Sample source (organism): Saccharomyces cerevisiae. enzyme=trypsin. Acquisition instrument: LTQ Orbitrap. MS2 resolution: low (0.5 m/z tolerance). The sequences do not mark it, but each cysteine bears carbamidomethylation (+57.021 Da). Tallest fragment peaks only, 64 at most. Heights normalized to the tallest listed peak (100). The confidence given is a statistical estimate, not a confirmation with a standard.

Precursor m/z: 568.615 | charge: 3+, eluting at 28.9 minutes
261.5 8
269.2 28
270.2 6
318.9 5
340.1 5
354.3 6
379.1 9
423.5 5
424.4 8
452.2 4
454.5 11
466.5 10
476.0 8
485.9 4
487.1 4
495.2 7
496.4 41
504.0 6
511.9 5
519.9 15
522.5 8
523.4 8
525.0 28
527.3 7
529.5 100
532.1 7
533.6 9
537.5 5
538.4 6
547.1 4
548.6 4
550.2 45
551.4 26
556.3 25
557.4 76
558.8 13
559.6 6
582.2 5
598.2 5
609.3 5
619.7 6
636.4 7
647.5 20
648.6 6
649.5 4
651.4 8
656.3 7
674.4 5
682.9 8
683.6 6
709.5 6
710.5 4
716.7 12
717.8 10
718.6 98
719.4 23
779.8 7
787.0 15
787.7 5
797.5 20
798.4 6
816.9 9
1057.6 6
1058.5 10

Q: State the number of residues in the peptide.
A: 16 residues long.

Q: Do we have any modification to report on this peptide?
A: Yes, the peptide carries a heavy SILAC label on K16.

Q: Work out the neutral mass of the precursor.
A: (m/z − 1.00728) × 3 = 1702.823 Da.

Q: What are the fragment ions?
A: 529.5 y10²⁺ | 718.6 y14²⁺ | 269.2 b2 | 797.5 y8 | 787.0 y15²⁺ | 454.5 b8²⁺ | 682.9 y13²⁺ | 636.4 y6-NH3 | 1057.6 y10 | 798.4 y8+i | 340.1 b3

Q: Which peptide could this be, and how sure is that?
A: {"MHAVAHPYGSLQGSDK[+6.0201]": "high, 99%"}